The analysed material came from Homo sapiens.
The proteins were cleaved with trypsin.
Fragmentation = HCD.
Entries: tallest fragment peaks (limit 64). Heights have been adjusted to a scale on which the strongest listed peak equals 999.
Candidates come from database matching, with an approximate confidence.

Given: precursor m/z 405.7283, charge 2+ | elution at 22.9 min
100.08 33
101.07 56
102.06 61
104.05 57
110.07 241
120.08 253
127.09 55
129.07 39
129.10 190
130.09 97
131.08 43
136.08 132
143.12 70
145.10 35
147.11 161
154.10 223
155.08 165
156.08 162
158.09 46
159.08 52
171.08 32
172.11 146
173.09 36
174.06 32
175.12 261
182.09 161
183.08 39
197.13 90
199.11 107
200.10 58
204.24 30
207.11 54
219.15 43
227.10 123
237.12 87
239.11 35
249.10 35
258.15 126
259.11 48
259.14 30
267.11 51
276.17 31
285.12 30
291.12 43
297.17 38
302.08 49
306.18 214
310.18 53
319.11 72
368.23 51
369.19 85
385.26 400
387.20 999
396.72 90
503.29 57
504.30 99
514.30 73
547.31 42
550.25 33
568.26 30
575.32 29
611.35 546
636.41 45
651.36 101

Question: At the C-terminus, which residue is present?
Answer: Arginine, i.e. R.

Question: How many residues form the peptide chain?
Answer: The peptide has 7 residues.

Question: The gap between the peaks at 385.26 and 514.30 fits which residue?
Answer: The interval measures 129.04 and matches glutamate (E), residue mass 129.04.

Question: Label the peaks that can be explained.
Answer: a1 at 101.07, E immonium at 102.06, y1-NH3 at 158.09, a2 at 172.11, y1 at 175.12, b2-H2O at 182.09, b2-NH3 at 183.08, b2 at 200.10, y5-H2O^2 at 297.17, y5^2 at 306.18, y3-NH3 at 368.23, y3 at 385.26, precursor-H2O^2 at 396.72, y4 at 514.30, y5 at 611.35

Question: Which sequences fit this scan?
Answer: QAPEPLR, 95%

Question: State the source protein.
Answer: Nestin (NES, P48681), residues 423 to 429.

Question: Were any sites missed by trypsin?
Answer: No missed cleavages.